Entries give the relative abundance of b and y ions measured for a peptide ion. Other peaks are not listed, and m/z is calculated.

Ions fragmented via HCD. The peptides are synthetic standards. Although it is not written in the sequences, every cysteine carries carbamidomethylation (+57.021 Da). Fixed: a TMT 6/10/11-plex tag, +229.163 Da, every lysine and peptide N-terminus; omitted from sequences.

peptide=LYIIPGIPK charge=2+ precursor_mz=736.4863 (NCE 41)
343.254(350) "b1"
376.276(80) "y1"
473.328(999) "y2"
506.318(649) "b2"
586.413(30) "y3"
619.402(579) "b3"
643.434(40) "y4"
732.486(260) "b4"
740.487(410) "y5"
853.571(50) "y6"
886.560(50) "b6"
999.644(30) "b7"

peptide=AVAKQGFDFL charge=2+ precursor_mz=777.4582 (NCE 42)
132.102(10) "y1"
279.170(50) "y2"
301.207(999) "b1"
400.276(669) "b2"
471.313(440) "b3"
478.818(150) "b5++"
507.329(200) "b6++"
580.863(80) "b7++"
638.377(539) "b8++"
828.571(40) "b4"
1083.604(50) "y7"
1154.641(30) "y8"
1253.709(20) "y9"

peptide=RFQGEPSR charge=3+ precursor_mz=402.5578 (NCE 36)
175.119(949) "y1"
180.106(180) "y3++"
193.639(140) "b1++"
262.151(180) "y2"
267.173(20) "b2++"
331.203(60) "b3++"
359.204(999) "y3"
359.714(130) "b4++"
386.271(90) "b1"
424.235(649) "b5++"
472.761(160) "b6++"
488.246(70) "y4"
533.340(270) "b2"
545.268(350) "y5"
673.326(70) "y6"
820.395(90) "y7"
847.462(80) "b5"

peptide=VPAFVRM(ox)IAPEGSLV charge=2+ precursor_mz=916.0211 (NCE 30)
231.170(30) "y2"
329.239(999) "b1"
497.328(20) "b3"
580.347(20) "b8++"
601.319(140) "y6"
615.865(40) "b9++"
644.397(20) "b4"
672.356(40) "y7"
728.913(80) "b11++"
743.465(10) "b5"
751.905(20) "y14++"
757.424(20) "b12++"
800.940(80) "b13++"
857.482(90) "b14++"
899.566(10) "b6"
1230.723(30) "b9"
1502.804(200) "y14"

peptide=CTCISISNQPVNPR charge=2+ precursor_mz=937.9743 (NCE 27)
175.119(118) "y1"
272.172(705) "y2"
386.215(235) "y3"
390.201(823) "b1"
491.249(353) "b2"
582.336(940) "y5"
651.279(470) "b3"
710.394(176) "y6"
764.363(705) "b4"
824.437(176) "y7"
851.395(529) "b5"
911.469(881) "y8"
964.479(646) "b6"
1024.553(294) "y9"
1051.511(235) "b7"
1111.585(999) "y10"
1165.554(235) "b8"
1224.670(411) "y11"
1293.613(940) "b9"
1384.700(411) "y12"
1485.748(646) "y13"
1489.734(294) "b11"
1603.777(411) "b12"

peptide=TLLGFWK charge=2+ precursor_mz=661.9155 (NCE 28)
331.218(529) "b1"
376.276(340) "y1"
444.302(599) "b2"
557.386(839) "b3"
562.355(420) "y2"
614.407(260) "b4"
709.423(210) "y3"
761.476(340) "b5"
766.445(999) "y4"
879.529(390) "y5"
947.555(120) "b6"
992.613(220) "y6"

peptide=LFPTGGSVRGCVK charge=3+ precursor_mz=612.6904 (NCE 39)
343.254(999) "b1"
376.276(370) "y1"
424.752(40) "y5++"
474.287(40) "y6++"
475.344(160) "y2"
490.323(629) "b2"
517.803(10) "y7++"
546.313(30) "y8++"
572.837(80) "b9++"
574.824(80) "y9++"
587.375(20) "b3"
625.348(80) "y10++"
635.375(90) "y3"
673.874(809) "y11++"
681.364(30) "b11++"
688.423(60) "b4"
692.396(320) "y4"
730.898(20) "b12++"
745.445(30) "b5"
747.408(519) "y12++"
802.466(70) "b6"
889.498(100) "b7"
988.567(20) "b8"
1148.641(20) "y9"
1249.688(10) "y10"
1346.741(50) "y11"

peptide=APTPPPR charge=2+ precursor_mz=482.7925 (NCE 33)
175.119(200) "y1"
233.642(40) "y4++"
272.172(60) "y2"
301.207(879) "b1"
332.692(30) "y6++"
369.224(50) "y3"
466.277(260) "y4"
499.308(719) "b3"
567.325(40) "y5"
664.378(999) "y6"

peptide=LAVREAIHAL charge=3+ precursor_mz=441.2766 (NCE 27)
132.102(111) "y1"
203.139(263) "y2"
335.234(28) "b4++"
340.198(42) "y3"
399.755(14) "b5++"
414.291(28) "b2"
491.816(999) "b7++"
560.345(624) "b8++"
595.864(83) "b9++"
982.625(14) "b7"

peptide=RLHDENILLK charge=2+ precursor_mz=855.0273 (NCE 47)
376.276(948) "y1"
386.271(999) "b1"
489.360(356) "y2"
497.767(423) "b6++"
499.355(119) "b2"
602.444(169) "y3"
636.414(339) "b3"
751.441(880) "b4"
880.484(203) "b5"
994.527(203) "b6"
1073.640(85) "y7"

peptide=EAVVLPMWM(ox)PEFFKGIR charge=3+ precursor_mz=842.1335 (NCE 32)
175.119(150) "y1"
345.224(50) "y3"
351.745(20) "y4++"
359.213(200) "b1"
430.250(200) "b2"
498.813(170) "y6++"
529.318(330) "b3"
611.861(470) "y8++"
628.387(589) "b4"
685.379(60) "y9++"
741.471(999) "b5"
778.418(80) "y10++"
838.524(30) "b6"
849.551(40) "y5"
892.465(230) "y12++"
949.007(50) "y13++"
969.564(320) "b7"
996.619(30) "y6"
998.541(60) "y14++"
1048.075(30) "y15++"
1083.594(40) "y16++"
1155.643(40) "b8"
1175.641(30) "b16++"
1222.715(390) "y8"
1302.679(30) "b9"
1369.750(20) "y9"

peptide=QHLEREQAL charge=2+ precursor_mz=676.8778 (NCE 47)
132.102(110) "y1"
203.139(50) "y2"
358.229(739) "b1"
369.211(140) "b4++"
447.261(100) "b5++"
495.288(999) "b2"
511.783(50) "b6++"
575.812(40) "b7++"
608.372(270) "b3"
616.341(180) "y5"
737.414(180) "b4"
745.384(160) "y6"
858.468(110) "y7"
995.527(160) "y8"

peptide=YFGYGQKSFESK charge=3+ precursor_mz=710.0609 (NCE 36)
376.276(709) "y1"
393.234(679) "b1"
463.308(519) "y2"
540.302(290) "b2"
592.350(450) "y3"
597.323(260) "b3"
651.866(290) "b7++"
684.898(330) "y8++"
695.382(310) "b8++"
739.419(260) "y4"
760.387(280) "b4"
766.430(170) "y9++"
768.916(190) "b9++"
794.940(719) "y10++"
817.408(140) "b5"
826.451(509) "y5"
833.438(440) "b10++"
868.475(999) "y11++"
876.953(150) "b11++"
945.467(160) "b6"
1183.709(80) "y6"
1368.789(70) "y8"